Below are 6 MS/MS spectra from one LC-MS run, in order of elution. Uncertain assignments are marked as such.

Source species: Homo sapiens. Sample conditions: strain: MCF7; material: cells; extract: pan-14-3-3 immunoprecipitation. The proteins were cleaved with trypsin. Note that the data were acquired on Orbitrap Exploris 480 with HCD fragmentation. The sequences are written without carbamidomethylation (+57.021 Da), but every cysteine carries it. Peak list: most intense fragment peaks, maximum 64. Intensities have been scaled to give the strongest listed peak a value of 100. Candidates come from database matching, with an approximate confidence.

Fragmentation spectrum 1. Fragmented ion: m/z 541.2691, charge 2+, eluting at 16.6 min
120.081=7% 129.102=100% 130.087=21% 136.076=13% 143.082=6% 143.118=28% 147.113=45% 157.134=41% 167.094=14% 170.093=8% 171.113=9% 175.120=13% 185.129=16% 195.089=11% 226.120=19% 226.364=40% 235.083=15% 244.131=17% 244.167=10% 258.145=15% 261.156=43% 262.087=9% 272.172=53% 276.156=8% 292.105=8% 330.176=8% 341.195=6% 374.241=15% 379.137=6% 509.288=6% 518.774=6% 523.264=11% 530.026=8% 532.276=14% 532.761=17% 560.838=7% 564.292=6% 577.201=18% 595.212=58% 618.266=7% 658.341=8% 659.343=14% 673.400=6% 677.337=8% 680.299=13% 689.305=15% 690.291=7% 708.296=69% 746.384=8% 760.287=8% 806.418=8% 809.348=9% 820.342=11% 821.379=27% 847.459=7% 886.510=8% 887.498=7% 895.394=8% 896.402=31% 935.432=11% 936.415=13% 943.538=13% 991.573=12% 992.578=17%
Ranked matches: not identified

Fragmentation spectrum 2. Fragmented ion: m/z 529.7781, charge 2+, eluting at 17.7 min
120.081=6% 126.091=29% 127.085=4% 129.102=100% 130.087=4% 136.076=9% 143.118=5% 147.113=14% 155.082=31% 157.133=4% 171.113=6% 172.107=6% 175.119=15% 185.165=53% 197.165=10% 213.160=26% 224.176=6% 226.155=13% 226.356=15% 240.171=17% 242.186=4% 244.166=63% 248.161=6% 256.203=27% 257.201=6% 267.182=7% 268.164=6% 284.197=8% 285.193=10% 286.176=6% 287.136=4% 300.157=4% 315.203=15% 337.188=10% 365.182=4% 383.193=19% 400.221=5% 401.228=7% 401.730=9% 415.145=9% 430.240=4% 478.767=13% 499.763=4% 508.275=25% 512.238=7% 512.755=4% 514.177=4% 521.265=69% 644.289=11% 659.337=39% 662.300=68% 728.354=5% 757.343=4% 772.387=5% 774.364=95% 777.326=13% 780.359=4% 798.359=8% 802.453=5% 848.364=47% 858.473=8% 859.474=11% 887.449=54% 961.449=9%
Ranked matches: unassigned
Some peaks fit a peptide that may have been co-isolated: VLADPSDDTK (2+, m/z 530.76): 147.11 y1; 213.16 b2; 248.16 y2; 284.20 b3; 662.30 y6; 777.33 y7; 848.36 y8; 961.45 y9

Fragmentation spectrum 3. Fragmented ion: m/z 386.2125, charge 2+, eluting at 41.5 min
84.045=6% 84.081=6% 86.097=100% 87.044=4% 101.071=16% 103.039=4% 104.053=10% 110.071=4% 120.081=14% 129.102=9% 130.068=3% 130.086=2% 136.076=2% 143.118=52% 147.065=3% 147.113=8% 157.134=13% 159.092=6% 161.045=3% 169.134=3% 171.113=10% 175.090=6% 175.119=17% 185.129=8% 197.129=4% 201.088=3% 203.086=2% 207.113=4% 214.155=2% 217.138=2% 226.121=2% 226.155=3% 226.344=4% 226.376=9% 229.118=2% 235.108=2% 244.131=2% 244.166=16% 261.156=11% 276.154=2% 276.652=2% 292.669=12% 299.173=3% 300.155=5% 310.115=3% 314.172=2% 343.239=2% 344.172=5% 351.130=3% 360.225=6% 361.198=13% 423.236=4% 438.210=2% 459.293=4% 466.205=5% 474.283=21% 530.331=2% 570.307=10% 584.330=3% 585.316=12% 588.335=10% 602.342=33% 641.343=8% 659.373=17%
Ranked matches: none found

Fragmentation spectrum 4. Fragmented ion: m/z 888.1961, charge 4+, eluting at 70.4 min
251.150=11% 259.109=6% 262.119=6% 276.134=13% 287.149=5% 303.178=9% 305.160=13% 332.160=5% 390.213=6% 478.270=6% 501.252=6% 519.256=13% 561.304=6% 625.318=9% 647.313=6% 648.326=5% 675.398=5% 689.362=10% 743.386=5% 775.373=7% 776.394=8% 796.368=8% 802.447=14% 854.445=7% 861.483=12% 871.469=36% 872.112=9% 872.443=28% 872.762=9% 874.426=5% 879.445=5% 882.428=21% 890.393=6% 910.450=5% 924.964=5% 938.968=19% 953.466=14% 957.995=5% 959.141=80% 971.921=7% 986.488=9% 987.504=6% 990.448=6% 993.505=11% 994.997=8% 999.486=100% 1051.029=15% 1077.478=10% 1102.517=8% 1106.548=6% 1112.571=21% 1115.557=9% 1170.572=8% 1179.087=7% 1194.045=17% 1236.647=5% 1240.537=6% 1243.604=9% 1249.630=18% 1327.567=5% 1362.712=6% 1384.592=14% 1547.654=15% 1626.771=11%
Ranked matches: no peptide assigned

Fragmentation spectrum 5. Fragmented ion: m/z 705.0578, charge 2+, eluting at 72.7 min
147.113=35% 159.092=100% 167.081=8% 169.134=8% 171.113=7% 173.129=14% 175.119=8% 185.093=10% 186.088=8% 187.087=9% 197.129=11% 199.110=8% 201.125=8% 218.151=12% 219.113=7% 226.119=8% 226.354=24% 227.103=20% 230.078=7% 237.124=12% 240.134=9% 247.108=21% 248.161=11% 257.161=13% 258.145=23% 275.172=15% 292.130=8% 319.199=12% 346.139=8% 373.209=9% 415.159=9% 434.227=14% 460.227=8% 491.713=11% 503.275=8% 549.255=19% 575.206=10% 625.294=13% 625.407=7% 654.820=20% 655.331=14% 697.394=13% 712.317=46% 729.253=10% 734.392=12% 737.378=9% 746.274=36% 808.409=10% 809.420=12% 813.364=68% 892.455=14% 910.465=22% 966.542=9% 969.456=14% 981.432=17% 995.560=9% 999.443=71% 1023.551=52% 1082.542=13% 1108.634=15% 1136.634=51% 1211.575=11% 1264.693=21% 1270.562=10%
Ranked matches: no reliable match

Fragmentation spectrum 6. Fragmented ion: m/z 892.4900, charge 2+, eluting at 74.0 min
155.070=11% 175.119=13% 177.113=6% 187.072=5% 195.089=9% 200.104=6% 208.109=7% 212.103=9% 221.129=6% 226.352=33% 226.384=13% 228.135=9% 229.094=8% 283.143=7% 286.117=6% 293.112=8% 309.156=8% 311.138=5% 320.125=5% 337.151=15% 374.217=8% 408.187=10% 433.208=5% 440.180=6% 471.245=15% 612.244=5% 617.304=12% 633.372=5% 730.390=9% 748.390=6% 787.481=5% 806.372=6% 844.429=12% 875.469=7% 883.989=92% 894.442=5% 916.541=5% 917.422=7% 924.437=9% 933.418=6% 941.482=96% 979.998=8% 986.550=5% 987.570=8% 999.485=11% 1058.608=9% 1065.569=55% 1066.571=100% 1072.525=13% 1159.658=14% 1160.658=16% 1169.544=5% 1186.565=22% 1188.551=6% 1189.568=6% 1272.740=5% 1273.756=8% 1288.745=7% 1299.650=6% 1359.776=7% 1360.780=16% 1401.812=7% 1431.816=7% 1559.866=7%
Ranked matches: unassigned